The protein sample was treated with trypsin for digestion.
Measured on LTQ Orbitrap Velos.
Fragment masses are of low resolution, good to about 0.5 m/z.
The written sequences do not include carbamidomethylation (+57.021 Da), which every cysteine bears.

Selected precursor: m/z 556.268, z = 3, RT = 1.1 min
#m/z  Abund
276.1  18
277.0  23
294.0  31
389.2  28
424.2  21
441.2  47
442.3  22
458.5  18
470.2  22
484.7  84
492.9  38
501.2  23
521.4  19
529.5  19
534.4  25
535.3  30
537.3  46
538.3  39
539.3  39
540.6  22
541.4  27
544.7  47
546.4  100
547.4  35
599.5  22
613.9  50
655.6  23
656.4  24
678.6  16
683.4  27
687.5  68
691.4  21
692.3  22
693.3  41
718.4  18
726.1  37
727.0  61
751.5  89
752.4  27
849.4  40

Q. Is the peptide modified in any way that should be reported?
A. Yep: oxidation on M13.

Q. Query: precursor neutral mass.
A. Computed: 1665.782 Da. Method: (m/z − 1.00728) × 3.

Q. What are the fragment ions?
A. 441.2 = y3 +M(ox)QF, 683.4 = y5 +EL, 599.5 = y10^2, 691.4 = y12^2 +AL, 727.0 = y13^2 +A, 470.2 = b5, 541.4 = b6 +A, 656.4 = b7 +D, 492.9 = b10^2 +KEA, 613.9 = b12^2 +EL, 687.5 = b13^2 +M(ox), 751.5 = b14^2 +Q, 424.2 = y3-17, 678.6 = b13-18^2

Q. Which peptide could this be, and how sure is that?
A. VDAALADKEAELM(ox)QF
Certainty: 99%

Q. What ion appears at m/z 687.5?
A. The peak at m/z 687.5 is b13^2: the first 13 residues (VDAALADKEAELM), charge 2+.